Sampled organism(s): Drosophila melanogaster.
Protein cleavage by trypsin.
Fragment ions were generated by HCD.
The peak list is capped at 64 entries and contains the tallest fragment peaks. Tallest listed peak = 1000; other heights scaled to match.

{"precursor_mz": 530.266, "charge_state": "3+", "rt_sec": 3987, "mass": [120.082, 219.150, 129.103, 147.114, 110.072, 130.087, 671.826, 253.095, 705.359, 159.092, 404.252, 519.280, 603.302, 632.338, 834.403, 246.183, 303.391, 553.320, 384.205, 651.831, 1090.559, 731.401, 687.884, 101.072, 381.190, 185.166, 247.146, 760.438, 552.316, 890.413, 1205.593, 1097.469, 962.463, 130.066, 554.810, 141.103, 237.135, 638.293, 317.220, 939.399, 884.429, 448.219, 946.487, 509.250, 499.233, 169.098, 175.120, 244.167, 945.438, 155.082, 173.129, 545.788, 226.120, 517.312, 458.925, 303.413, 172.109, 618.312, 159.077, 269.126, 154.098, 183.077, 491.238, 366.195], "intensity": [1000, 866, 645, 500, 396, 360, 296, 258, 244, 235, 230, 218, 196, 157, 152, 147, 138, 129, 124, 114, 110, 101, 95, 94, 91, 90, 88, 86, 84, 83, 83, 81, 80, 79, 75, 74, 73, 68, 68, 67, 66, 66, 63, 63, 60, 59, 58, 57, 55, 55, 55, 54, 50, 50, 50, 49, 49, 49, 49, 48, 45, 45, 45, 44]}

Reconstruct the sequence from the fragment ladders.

The precursor at m/z 530.266 with charge 3+ has a neutral mass of 1587.776 Da.

Starting from water plus a proton (19.018), the y series reads from the C-terminus:
y1 147.114: +128.096 = K
y2 246.183: +99.069 = V
y3 317.220: +71.037 = A
y4 404.252: +87.032 = S
y5 519.280: +115.028 = D
y6 705.359: +186.079 = W
y7 834.403: +129.044 = E
y8 962.463: +128.060 = Q
y9 1090.559: +128.096 = K
y10 1205.593: +115.034 = D
MH+ minus the last y ion: 383.19 = an unresolved gap

b series, read from the N-terminus, starting from a proton (1.007):
b2 247.146: +246.139 = a gap consistent with F + V
b3 384.205: +137.059 = H
b4 499.233: +115.028 = D
b? 884.429: +385.196 = an unresolved gap

That gives <246.139>HDKQEWDSAVK; these steps do not settle the rest.

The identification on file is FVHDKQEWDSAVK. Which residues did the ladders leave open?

The gap of 246.139 is FV, calculated 246.137.
Total: 1587.768 Da calculated, 1587.776 Da from the precursor.

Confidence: 99%
Labelled peaks:
* 147.114 = y1
* 246.183 = y2
* 317.220 = y3
* 404.252 = y4
* 519.280 = y5
* 705.359 = y6
* 834.403 = y7
* 962.463 = y8
* 1090.559 = y9
* 545.788 = y9(2+)
* 1205.593 = y10
* 603.302 = y10(2+)
* 671.826 = y11(2+)
* 448.219 = y11(3+)
* 247.146 = b2
* 384.205 = b3
* 499.233 = b4
* 884.429 = b7
* 129.103 = y1-H2O
* 130.087 = y1-NH3
* 945.438 = y8-NH3
* 366.195 = b3-H2O
* 219.150 = a2
* 159.077 = SA internal
* 237.135 = VH internal
* 253.095 = HD internal
* 381.190 = HDK internal
* 509.250 = HDKQ internal
* 101.072 = immonium Q
* 110.072 = immonium H
* 120.082 = immonium F
* 159.092 = immonium W